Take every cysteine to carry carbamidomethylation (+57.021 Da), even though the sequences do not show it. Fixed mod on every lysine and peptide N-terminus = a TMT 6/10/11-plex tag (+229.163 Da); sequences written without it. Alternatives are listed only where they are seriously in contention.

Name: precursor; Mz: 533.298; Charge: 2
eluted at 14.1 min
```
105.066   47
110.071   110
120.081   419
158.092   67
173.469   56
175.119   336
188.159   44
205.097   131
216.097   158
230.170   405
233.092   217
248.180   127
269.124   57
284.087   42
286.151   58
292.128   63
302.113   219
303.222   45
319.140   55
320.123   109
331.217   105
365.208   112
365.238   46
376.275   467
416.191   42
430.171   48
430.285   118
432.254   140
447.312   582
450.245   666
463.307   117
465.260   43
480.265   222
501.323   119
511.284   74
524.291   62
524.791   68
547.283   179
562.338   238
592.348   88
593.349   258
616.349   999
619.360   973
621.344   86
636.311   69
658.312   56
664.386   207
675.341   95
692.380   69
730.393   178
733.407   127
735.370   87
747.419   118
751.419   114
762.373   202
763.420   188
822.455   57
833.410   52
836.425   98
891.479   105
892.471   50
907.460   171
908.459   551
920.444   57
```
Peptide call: TVADFQR
How sure: confident, 99%
Modified residues: only the fixed ones
Chemical formula: C44[13C]4H77N12[15N]O14
Calculated monoisotopic mass: 1064.5817 Da
Share of listed intensity explained: 34%
Cleavages seen: 6 of 6
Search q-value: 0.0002
Source protein: O-methyltransferase-like protein (CTHT_0039970, G0S8Q5)
Residues: 363-369
Taxon: Chaetomium thermophilum
Order not shown by the fragments: none
Fragment matches: 175.119 y1; 450.245 y3; 636.311 y5; 331.217 b1; 430.285 b2; 501.323 b3; 616.349 b4; 763.420 b5; 891.479 b6; 158.092 y1-NH3; 286.151 y2-NH3; 303.222 a1; 524.291 precursor-H2O++; 120.081 immonium F; 230.170 tag ion; 524.791 precursor-H2O++ M+1

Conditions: Species: Thermochaetoides thermophila. Digestion protease: trypsin. Instrument = Q Exactive Plus; fragmentation = HCD.